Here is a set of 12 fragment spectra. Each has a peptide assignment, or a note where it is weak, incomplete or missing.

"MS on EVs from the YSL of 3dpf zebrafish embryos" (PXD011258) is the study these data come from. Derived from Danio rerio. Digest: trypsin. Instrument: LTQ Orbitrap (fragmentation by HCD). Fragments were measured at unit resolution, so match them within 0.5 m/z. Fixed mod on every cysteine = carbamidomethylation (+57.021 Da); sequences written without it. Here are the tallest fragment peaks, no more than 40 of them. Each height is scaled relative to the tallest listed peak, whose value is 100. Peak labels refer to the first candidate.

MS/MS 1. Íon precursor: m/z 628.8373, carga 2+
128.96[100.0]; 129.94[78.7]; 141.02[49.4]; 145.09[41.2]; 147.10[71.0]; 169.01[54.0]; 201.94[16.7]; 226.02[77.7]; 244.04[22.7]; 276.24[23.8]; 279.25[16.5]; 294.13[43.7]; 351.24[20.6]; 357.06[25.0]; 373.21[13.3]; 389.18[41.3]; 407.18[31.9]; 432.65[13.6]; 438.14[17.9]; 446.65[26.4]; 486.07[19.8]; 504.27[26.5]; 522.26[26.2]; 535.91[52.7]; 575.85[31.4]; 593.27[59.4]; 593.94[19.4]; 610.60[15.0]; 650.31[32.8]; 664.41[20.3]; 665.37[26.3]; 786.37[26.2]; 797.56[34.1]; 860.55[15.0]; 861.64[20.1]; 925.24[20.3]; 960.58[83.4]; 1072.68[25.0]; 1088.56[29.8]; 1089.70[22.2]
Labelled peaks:
147.10 y1
294.13 y2
407.18 y3
522.26 y4
650.31 y5
797.56 y6
960.58 y7
1088.56 y8
593.27 y9++
169.01 b2
128.96 y1-H2O
276.24 y2-H2O
389.18 y3-H2O
504.27 y4-H2O
279.25 b3-H2O
141.02 a2
1089.70 y8 iso1
Call: APQYFKDLFK - very high, 99%

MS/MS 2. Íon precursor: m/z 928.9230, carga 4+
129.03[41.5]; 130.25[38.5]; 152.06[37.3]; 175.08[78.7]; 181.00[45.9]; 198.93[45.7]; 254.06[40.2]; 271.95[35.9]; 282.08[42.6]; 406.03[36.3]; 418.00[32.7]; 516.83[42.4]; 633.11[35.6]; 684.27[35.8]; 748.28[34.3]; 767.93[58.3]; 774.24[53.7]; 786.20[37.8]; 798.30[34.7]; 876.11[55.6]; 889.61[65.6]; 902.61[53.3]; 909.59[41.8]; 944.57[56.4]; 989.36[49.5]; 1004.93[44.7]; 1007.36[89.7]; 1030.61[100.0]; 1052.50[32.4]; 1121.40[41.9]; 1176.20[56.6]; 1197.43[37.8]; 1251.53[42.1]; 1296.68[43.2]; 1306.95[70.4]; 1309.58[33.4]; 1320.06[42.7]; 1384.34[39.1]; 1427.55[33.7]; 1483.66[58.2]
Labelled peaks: no ion series assigned
Call: no peptide assigned

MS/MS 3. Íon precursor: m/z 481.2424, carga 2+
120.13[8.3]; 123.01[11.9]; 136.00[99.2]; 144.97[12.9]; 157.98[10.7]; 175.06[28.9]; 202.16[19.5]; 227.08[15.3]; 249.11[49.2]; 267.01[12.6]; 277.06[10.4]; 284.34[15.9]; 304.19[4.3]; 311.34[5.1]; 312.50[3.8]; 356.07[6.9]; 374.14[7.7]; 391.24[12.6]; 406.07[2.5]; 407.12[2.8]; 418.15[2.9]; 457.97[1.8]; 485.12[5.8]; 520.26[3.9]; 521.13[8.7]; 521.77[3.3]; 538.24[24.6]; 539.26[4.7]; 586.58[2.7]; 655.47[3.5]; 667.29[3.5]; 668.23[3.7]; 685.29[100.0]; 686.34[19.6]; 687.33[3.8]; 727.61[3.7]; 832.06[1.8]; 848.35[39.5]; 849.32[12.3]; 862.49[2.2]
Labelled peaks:
175.06 y1
304.19 y2
391.24 y3
538.24 y4
685.29 y5
848.35 y6
277.06 b2
157.98 y1-NH3
374.14 y3-NH3
520.26 y4-H2O
521.13 y4-NH3
667.29 y5-H2O
668.23 y5-NH3
406.07 b3-H2O
407.12 b3-NH3
249.11 a2
120.13 immonium F
136.00 immonium Y
539.26 y4 iso1
686.34 y5 iso1
849.32 y6 iso1
Call: IYFFSER - very high, 99%

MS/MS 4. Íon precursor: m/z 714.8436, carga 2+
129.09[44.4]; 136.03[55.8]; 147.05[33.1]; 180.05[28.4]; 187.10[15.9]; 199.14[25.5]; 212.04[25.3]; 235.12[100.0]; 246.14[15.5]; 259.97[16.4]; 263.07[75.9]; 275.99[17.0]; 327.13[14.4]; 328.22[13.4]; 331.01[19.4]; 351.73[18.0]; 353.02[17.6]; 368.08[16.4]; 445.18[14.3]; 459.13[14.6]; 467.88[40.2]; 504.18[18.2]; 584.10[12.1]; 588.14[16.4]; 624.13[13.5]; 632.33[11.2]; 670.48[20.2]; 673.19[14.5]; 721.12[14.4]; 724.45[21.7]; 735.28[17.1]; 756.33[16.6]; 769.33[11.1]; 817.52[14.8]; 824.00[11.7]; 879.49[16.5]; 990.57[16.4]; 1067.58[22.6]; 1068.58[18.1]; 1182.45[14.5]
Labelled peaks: no ion series assigned
Call: no reliable match

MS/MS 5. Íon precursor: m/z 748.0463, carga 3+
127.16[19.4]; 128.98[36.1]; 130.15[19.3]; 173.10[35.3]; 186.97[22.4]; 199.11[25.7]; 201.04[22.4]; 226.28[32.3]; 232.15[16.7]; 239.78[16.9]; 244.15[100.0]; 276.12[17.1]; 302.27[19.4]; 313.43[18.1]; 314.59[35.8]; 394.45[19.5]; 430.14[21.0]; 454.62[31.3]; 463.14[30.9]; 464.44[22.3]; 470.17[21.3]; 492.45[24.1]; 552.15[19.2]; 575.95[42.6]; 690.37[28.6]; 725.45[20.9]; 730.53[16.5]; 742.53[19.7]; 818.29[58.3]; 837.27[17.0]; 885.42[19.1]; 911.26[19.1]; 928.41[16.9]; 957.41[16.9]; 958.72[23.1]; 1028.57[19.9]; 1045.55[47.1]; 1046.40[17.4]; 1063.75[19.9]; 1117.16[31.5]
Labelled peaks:
232.15 y2
463.14 y4
575.95 y5
690.37 y6
818.29 y7
1045.55 y10
173.10 b3++
1028.57 y10-NH3
199.11 b2-H2O
725.45 b7-NH3
1046.40 y10 iso1
Call: ESKNPSVLEAAAGAVQNLCAGR - high, 90%

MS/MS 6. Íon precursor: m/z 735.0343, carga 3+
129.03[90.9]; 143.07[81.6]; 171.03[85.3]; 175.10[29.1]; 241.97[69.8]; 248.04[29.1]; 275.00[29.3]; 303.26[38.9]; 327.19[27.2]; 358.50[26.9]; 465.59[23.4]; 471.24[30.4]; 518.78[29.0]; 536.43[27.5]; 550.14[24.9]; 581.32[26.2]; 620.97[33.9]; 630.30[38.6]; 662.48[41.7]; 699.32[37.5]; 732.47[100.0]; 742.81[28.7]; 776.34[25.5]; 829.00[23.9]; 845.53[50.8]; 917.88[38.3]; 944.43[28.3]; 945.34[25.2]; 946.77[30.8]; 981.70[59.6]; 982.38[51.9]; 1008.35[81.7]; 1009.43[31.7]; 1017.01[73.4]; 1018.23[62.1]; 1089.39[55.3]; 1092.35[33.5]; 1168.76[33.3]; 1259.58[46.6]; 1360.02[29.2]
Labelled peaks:
175.10 y1
732.47 y7
845.53 y8
944.43 y9
917.88 y16++
981.70 y18++
1017.01 y19++
171.03 b2
1259.58 b12
630.30 b12++
143.07 a2
Call: AVAAGNSCRQEDVIATANLSR - high, 90%

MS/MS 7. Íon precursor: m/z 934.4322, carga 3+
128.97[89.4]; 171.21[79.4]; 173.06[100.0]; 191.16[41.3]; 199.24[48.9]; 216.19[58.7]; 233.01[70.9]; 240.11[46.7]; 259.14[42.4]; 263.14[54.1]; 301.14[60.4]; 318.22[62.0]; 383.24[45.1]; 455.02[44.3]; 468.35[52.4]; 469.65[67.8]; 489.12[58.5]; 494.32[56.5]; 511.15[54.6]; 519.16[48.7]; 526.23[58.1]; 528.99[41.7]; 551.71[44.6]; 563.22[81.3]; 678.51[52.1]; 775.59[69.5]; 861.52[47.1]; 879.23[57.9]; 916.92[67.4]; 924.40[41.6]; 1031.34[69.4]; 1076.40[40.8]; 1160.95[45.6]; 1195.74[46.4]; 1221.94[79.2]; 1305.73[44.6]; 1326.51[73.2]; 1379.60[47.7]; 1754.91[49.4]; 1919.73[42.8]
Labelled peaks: no ion series assigned
Call: no peptide assigned

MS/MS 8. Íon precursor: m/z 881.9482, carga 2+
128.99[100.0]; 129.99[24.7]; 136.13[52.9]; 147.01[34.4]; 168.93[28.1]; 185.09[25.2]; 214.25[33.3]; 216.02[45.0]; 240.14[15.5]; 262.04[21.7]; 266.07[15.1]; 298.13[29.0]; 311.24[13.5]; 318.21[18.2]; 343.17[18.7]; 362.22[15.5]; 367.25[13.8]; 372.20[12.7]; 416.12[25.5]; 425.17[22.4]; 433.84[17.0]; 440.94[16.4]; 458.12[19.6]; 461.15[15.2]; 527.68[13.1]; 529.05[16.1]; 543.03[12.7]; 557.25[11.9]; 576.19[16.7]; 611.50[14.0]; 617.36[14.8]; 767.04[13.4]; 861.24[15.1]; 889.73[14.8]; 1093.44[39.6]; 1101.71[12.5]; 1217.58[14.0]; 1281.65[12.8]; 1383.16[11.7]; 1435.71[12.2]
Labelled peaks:
147.01 y1
262.04 y2
425.17 y3
1093.44 y9
458.12 b4
557.25 b5
128.99 y1-H2O
311.24 b3-H2O
136.13 immonium Y
Call: ISKEVIGFYDSVYDK - very high, 99%

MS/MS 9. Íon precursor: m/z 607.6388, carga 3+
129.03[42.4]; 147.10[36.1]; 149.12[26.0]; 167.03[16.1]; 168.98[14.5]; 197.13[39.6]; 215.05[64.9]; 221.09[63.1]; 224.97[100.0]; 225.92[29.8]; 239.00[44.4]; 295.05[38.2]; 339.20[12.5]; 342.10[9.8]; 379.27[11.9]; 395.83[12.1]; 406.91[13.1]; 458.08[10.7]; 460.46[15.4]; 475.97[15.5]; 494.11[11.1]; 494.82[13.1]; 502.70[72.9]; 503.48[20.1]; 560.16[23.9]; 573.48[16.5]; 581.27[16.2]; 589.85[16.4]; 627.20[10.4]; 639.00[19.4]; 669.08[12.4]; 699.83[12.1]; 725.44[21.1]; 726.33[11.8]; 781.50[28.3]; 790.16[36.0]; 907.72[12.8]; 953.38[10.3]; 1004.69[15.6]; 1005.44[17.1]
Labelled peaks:
147.10 y1
239.00 y4++
907.72 y7
1004.69 y8
502.70 y8++
560.16 y9++
725.44 y12++
790.16 y13++
573.48 b5
129.03 y1-H2O
215.05 a2
Call: EIENSEDPKFRETVK - very high, 98%

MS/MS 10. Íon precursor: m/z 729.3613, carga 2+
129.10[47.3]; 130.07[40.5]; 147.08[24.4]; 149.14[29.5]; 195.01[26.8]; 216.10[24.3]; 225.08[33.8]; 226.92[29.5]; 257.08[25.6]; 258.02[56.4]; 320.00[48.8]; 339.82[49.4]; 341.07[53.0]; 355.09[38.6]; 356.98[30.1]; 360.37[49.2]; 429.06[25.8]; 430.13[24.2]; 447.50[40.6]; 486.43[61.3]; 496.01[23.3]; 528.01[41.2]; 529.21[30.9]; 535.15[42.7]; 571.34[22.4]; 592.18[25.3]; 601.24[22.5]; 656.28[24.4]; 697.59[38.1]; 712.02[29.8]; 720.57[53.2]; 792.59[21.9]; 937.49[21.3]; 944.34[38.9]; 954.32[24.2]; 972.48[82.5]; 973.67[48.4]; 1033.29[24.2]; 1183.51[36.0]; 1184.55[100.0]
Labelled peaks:
147.08 y1
486.43 y4
601.24 y9++
258.02 b2
528.01 b4
972.48 b7
1183.51 b9
129.10 y1-H2O
257.08 y2-H2O
355.09 b3-NH3
954.32 b7-H2O
720.57 p-H2O++
973.67 b7 iso1
Call: EKNRWEEPNQK - moderate, 70%

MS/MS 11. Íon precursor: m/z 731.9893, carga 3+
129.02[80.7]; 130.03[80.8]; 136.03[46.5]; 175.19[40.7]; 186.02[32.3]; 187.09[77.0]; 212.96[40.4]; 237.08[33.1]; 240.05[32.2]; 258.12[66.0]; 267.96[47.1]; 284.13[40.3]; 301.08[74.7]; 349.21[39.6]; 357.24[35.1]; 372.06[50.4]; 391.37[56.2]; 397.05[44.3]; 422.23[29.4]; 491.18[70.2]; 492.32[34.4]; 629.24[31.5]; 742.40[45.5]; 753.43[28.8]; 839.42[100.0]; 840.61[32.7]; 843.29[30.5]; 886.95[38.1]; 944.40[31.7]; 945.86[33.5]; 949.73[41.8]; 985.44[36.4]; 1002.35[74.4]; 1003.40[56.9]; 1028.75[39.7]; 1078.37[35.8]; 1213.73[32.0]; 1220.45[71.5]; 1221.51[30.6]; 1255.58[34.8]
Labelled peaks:
491.18 y4
742.40 y6
839.42 y7
1002.35 y8
1220.45 y10
187.09 b2
301.08 b3
372.06 b4
129.02 y1-H2O
136.03 immonium Y
840.61 y7 iso1
1003.40 y8 iso1
1221.51 y10 iso1
Call: ADNALSSTDVSMYPNHPCSK - high, 90%

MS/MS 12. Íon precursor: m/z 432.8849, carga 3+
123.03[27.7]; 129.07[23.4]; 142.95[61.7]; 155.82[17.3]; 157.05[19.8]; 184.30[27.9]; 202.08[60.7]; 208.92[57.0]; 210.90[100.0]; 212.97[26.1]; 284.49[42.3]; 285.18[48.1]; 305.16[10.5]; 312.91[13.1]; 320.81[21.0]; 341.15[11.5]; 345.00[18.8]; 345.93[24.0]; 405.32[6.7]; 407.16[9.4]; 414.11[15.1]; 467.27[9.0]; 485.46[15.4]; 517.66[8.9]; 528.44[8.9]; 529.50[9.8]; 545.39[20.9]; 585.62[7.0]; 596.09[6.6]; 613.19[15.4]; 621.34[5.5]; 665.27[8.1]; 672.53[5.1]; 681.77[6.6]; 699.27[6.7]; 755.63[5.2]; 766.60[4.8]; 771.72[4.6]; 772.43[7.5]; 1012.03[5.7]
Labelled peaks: no ion series assigned
Call: no confident match